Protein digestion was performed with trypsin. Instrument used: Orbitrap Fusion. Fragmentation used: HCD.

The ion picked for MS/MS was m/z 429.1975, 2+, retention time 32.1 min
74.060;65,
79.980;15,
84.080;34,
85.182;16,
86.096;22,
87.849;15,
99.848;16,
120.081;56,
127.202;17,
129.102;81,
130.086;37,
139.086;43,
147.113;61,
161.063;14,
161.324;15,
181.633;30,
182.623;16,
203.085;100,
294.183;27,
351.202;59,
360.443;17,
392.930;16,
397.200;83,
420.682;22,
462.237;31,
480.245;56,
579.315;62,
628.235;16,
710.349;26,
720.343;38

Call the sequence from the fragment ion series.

Since the precursor at m/z 429.1975 has charge 2+, its neutral mass is 856.380 Da.

Starting from water plus a proton (19.018), the y series reads from the C-terminus:
y1 147.113: +128.095 = K
y2 294.183: +147.070 = F
y3 351.202: +57.019 = G
y4 480.245: +129.043 = E
y5 579.315: +99.070 = V
y6 710.349: +131.034 = M
Taking the last y ion from MH+ leaves 147.04 = M(+15.99)

Spectrum assigned to M(ox)MVEGFK (calc. 856.382 Da).

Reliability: 0.95
Annotated peaks:
mz,ion
84.080,immonium K-NH3
120.081,immonium F
129.102,y1-H2O
130.086,y1-NH3
147.113,y1
294.183,y2
351.202,y3
397.200,parent-CH4SO^2
420.682,parent-NH3^2
462.237,y4-H2O
480.245,y4
579.315,y5
710.349,y6